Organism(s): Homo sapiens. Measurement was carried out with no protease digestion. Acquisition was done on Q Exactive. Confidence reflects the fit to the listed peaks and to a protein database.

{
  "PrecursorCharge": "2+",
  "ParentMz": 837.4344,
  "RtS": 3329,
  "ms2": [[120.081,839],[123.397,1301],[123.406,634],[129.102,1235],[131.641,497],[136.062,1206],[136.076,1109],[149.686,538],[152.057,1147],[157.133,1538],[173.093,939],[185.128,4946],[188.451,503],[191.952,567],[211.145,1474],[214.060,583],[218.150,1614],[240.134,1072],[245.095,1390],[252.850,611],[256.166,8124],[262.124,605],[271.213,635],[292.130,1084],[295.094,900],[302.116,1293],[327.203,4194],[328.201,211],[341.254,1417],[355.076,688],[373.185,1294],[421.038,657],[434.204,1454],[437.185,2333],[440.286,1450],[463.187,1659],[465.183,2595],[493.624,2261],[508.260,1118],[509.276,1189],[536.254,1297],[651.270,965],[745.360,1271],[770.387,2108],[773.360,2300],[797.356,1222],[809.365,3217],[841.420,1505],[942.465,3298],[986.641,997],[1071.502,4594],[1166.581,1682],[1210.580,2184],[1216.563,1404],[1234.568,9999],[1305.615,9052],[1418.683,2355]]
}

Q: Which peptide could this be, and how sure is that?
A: IAALAYETANFYQKA
How sure: 99%

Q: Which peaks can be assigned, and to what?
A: 218.15 is y2; 509.28 is y4; 770.39 is y6; 841.42 is y7; 942.47 is y8; 1071.50 is y9; 536.25 is y9++; 1234.57 is y10; 1305.62 is y11; 1418.68 is y12; 745.36 is y13++; 185.13 is b2; 256.17 is b3; 440.29 is b5; 1216.56 is y10-H2O; 157.13 is a2; 173.09 is int TA; 292.13 is int YQ; 327.20 is int AALA; 434.20 is int TANF; 120.08 is immonium F; 136.08 is immonium Y

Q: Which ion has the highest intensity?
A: The peak at m/z 1234.568 comes from y10, that is, the last 10 residues (YETANFYQKA), charge 1+.

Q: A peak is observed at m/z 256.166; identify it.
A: m/z 256.166 is assigned as b3, that is, the first 3 residues (IAA), charge 1+.

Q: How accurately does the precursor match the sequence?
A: Theoretical m/z = 837.4303, thus error = +4.9 ppm.